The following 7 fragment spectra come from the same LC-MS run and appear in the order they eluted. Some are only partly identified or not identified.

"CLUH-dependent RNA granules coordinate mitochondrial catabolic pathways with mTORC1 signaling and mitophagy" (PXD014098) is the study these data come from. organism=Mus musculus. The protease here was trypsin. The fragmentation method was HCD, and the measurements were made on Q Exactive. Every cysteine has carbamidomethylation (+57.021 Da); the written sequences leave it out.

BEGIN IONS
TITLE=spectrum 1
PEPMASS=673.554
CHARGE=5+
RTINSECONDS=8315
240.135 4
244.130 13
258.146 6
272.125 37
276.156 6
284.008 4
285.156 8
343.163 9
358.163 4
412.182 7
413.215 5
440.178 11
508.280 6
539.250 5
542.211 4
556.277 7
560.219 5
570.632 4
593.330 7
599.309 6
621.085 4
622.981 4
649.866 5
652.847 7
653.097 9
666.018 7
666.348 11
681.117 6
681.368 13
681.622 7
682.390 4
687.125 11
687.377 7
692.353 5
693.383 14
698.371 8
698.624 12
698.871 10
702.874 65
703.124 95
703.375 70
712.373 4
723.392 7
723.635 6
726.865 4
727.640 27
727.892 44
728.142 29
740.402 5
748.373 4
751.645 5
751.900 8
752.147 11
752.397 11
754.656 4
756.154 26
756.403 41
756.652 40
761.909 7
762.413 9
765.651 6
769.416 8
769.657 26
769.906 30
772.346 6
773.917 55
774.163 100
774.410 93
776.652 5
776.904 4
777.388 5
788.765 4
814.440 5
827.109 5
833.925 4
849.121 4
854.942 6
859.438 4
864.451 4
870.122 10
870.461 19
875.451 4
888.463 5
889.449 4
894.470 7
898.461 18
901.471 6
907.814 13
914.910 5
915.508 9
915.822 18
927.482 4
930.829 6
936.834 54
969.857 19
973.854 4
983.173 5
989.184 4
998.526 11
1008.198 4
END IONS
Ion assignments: 276.156 y2 +EK, 413.215 y3 +H, 859.438 y7, 508.280 y8^2 +R, 593.330 y10^2 +IG, 649.866 y11^2 +I, 693.383 y12^2 +S, 761.909 y13^2 +H, 854.942 y15^2 +GE, 898.461 y16^2 +S, 599.309 y16^3, 998.526 y18^2 +SL, 666.018 y18^3, 788.765 y21^3 +RVI, 827.109 y22^3 +D, 870.122 y23^3 +E, 907.814 y24^3 +I, 936.834 y25^3 +S, 969.857 y26^3 +V, 272.125 b3 +DGV, 343.163 b4 +A, 556.277 b6 +NV, 756.403 b8 +SI, 258.146 y2-H2O, 889.449 y16-H2O^2, 440.178 b5-NH3, 539.250 b6-NH3, 244.130 a3, 285.156 internal VAN, 358.163 internal IED, 666.348 y18^3+i, 762.413 y13^2+i, 870.461 y23^3+i
Peptide: DGVANVSIEDRVISLSGEHSIIGRTM[Oxidation]VVHEK - confident
Neutral mass: 3362.734 Da

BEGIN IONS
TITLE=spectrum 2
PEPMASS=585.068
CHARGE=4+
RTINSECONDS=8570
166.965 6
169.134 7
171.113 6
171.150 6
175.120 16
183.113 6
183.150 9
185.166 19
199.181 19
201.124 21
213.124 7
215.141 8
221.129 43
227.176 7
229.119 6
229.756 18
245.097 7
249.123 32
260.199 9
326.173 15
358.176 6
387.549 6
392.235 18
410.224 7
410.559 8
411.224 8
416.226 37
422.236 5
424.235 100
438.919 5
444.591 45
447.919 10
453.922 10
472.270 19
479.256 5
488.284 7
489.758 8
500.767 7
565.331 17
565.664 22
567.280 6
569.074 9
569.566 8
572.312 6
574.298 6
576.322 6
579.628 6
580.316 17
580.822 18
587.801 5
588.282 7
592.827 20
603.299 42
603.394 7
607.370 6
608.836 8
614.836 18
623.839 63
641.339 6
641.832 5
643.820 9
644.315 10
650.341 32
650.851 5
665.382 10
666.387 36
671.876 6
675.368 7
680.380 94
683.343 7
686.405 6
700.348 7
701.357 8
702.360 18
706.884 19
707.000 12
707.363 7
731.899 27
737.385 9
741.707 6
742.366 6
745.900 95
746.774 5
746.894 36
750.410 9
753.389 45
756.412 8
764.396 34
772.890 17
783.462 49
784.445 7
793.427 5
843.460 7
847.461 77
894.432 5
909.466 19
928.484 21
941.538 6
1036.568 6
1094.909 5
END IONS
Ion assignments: 260.199 y2 +LK, 750.410 y6, 847.461 y7 +P, 424.235 y7^2, 489.758 y8^2 +M, 753.389 b7, 580.316 b10^2 +LRH, 623.839 b11^2 +S, 416.226 b11^3, 680.380 b12^2 +L, 453.922 b12^3, 745.900 b13^2 +M, 472.270 y4-H2O, 686.405 y6-CH4SO, 783.462 y7-CH4SO, 392.235 y7-CH4SO^2, 614.836 b11-H2O^2, 671.876 b12-NH3^2, 737.385 b13-NH3^2, 411.224 internal PALE, 701.357 internal PM[Oxidation]LETL, 580.822 b10^2+i
Peptide: ARPALEDLRHSLMPM[Oxidation]LETLK - probable
Neutral mass: 2336.243 Da

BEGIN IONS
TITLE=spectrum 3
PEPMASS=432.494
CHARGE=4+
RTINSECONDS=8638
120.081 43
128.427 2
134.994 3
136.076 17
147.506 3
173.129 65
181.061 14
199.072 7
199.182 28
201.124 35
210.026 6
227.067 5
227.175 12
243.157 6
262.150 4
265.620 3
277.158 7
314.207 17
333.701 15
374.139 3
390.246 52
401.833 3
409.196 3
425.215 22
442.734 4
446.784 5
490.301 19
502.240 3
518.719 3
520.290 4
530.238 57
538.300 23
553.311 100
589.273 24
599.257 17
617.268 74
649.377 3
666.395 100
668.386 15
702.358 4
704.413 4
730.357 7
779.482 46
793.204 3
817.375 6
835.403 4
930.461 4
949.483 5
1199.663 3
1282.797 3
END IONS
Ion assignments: 390.246 y3 +SRK, 553.311 y4 +Y, 277.158 y4^2, 666.395 y5 +L, 333.701 y5^2, 779.482 y6 +I, 446.784 y7^2 +L, 490.301 y8^2 +S, 835.403 b7, 649.377 y5-NH3, 227.067 b2-H2O, 374.139 b3-H2O, 530.238 b4-H2O, 265.620 b4-H2O^2, 617.268 b5-H2O, 730.357 b6-H2O, 817.375 b7-H2O, 409.196 b7-H2O^2, 930.461 b8-H2O, 173.129 internal SL-CO, 199.182 internal LI-CO, 201.124 internal SL, 227.175 internal LI, 314.207 internal LSL, 520.290 internal LYSR, 120.081 imm(F), 136.076 imm(Y)
Peptide: EDFRSLSLILYSRK - probable
Neutral mass: 1725.947 Da

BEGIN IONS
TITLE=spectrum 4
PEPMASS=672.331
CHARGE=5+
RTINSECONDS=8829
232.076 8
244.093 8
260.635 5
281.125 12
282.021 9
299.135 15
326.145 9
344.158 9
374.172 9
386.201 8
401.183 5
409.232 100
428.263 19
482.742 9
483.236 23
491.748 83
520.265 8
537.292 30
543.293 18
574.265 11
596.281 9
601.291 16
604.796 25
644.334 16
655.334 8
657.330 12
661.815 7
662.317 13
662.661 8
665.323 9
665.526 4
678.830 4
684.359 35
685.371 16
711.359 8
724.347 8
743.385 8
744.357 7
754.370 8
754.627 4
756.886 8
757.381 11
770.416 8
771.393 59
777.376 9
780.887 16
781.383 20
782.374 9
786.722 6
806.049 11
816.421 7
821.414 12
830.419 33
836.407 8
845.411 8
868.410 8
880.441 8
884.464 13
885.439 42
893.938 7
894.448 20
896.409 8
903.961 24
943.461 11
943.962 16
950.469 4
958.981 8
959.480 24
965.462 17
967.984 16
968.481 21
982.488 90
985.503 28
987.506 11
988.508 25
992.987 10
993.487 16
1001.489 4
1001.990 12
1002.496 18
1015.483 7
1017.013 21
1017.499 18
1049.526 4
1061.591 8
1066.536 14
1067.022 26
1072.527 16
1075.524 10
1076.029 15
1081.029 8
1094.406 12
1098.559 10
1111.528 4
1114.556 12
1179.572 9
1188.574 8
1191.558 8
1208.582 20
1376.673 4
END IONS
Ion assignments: 409.232 y3 +PHR, 537.292 y4 +Q, 684.359 y5 +F, 771.393 y6 +S, 386.201 y6^2, 885.439 y7 +N, 982.488 y8 +P, 491.748 y8^2, 1111.528 y9 +E, 1208.582 y10 +P, 604.796 y10^2, 1179.572 y20^2, 786.722 y20^3, 344.158 b3 +NTQ, 1001.990 b17^2, 1075.524 b18^2 +F, 1188.574 b20^2 +PE, 520.265 y4-NH3, 260.635 y4-NH3^2, 754.370 y6-NH3, 868.410 y7-NH3, 965.462 y8-NH3, 482.742 y8-H2O^2, 483.236 y8-NH3^2, 1191.558 y10-NH3, 596.281 y10-NH3^2, 326.145 b3-H2O, 685.371 b6-H2O, 845.411 b7-H2O, 943.461 b16-H2O^2, 943.962 b16-NH3^2, 992.987 b17-H2O^2, 993.487 b17-NH3^2, 1066.536 b18-H2O^2, 1067.022 b18-NH3^2, 281.125 internal PNS-H2O, 299.135 internal PNS, 374.172 internal FPE, 574.265 internal PNSFQ, 657.330 internal PSVFPE, 1002.496 b17^2+i, 1076.029 b18^2+i
Peptide: NTQFVLCHYVVSRDPSVFPEPNSFQPHR - probable
Neutral mass: 3356.619 Da

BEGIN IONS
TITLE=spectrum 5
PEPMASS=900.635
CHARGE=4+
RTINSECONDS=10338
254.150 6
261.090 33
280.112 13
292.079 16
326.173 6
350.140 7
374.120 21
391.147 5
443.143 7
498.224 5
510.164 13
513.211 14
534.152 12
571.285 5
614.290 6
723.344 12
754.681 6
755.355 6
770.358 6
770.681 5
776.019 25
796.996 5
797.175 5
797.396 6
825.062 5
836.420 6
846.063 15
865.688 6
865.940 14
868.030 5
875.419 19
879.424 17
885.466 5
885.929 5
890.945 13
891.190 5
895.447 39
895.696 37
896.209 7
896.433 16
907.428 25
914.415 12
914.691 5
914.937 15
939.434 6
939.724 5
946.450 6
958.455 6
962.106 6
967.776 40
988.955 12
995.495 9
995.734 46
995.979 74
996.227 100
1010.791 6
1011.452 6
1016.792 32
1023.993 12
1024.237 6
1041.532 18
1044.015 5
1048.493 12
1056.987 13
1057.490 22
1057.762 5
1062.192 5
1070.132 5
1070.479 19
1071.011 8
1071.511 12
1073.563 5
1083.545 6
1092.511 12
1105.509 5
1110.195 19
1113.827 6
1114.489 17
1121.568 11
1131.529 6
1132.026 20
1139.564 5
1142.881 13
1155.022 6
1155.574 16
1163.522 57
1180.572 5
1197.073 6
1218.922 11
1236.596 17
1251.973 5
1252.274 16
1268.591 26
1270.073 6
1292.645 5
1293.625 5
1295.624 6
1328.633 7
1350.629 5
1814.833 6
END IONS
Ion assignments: 614.290 y4, 1041.532 y8, 1155.574 y9 +N, 1292.645 y10 +H, 907.428 y14^2, 988.955 y15^2 +Y, 1057.490 y16^2 +H, 1163.522 y18^2 +PD, 776.019 y18^3, 1268.591 y20^2 +PI, 846.063 y20^3, 967.776 y23^3 +SDY, 1016.792 y24^3 +F, 1070.132 y25^3 +C, 1113.827 y26^3 +M, 261.090 b2 +EM, 875.419 y14-CH4SO^2, 1048.493 y16-H2O^2, 1131.529 y18-CH4SO^2, 1155.022 y18-NH3^2, 1236.596 y20-CH4SO^2, 374.120 b3-H2O, 534.152 b4-H2O, 326.173 internal IPD, 510.164 internal CFSD, 513.211 internal PDHY, 723.344 internal PIPDHY
Peptide: EMMCFSDYPIPDHYPNYM[Oxidation]HNSQVLEYFR - probable
Neutral mass: 3598.511 Da

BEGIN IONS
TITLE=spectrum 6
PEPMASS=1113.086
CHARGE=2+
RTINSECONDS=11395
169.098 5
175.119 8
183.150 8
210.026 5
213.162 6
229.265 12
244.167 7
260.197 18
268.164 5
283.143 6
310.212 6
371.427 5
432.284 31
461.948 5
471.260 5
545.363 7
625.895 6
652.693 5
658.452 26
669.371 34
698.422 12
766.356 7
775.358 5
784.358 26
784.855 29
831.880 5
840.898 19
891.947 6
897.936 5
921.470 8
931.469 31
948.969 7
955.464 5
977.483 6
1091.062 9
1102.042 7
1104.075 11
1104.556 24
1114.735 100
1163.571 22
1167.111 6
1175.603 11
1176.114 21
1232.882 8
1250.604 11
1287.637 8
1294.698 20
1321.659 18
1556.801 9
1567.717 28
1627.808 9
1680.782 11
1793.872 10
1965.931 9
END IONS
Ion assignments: 260.197 y2 +LK, 432.284 y4 +TA, 545.363 y5 +L, 658.452 y6 +L, 1294.698 y12, 1556.801 y14 +FD, 669.371 b7, 931.469 b9 +FD, 1163.571 b11 +TM, 1250.604 b12 +S, 1567.717 b15 +TTD, 784.358 b15^2, 1680.782 b16 +L, 840.898 b16^2, 1793.872 b17 +L, 1965.931 b19 +TA, 955.464 y17-NH3^2, 775.358 b15-H2O^2, 831.880 b16-H2O^2, 1104.075 prec-H2O^2, 1104.556 prec-NH3^2, 784.855 b15^2+i
Peptide: GAAVRVDFDTMSTTDLLTALK - probable
Neutral mass: 2224.157 Da

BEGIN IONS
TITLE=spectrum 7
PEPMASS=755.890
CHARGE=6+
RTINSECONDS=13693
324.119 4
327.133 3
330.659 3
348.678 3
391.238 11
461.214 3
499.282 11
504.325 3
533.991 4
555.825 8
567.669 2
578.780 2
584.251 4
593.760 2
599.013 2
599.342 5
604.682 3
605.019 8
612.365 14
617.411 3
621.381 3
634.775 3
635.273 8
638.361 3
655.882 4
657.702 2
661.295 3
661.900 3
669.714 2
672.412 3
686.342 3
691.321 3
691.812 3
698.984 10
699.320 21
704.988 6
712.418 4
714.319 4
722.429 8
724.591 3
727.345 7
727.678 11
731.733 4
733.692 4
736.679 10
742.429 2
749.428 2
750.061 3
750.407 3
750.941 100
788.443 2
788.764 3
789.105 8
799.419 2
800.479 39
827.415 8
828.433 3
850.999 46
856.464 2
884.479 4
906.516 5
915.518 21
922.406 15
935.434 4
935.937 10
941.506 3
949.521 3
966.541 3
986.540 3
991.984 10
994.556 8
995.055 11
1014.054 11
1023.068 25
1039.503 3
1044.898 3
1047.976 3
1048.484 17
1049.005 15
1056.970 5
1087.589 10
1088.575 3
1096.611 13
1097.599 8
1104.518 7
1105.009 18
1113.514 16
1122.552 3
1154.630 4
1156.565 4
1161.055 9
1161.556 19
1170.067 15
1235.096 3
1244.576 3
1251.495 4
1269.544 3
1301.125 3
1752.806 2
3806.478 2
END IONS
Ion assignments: 391.238 y3 +LMK, 504.325 y4 +I, 617.411 y5 +L, 621.381 y10^2, 722.429 y12^2 +TT, 750.941 y13^2 +G, 800.479 y14^2 +V, 533.991 y14^3, 850.999 y15^2 +T, 567.669 y15^3, 915.518 y16^2 +E, 994.556 y18^2 +GT, 1023.068 y19^2 +G, 1096.611 y20^2 +F, 1056.970 b18^2, 704.988 b18^3, 1113.514 b19^2 +L, 1170.067 b20^2 +L, 742.429 y13-NH3^2, 906.516 y16-H2O^2, 1014.054 y19-H2O^2, 1087.589 y20-H2O^2, 324.119 b3-NH3, 661.295 b6-NH3, 330.659 b6-H2O^2, 922.406 b8-NH3, 461.214 b8-H2O^2, 584.251 b10-H2O^2, 1269.544 b11-NH3, 634.775 b11-H2O^2, 635.273 b11-NH3^2, 691.321 b12-H2O^2, 691.812 b12-NH3^2, 1047.976 b18-H2O^2, 1048.484 b18-NH3^2, 1104.518 b19-H2O^2, 1105.009 b19-NH3^2, 1161.055 b20-H2O^2, 1161.556 b20-NH3^2, 1235.096 b21-NH3^2, 995.055 y18^2+i
Peptide: QDPLSHFNMDTLLM[Oxidation]TTHNLLFGGTETVGTTLRHAFLILMK - possible or QDPLSHFNM[Oxidation]DTLLMTTHNLLFGGTETVGTTLRHAFLILMK - unlikely
The doubt is over which residue is modified.
Neutral mass: 4529.296 Da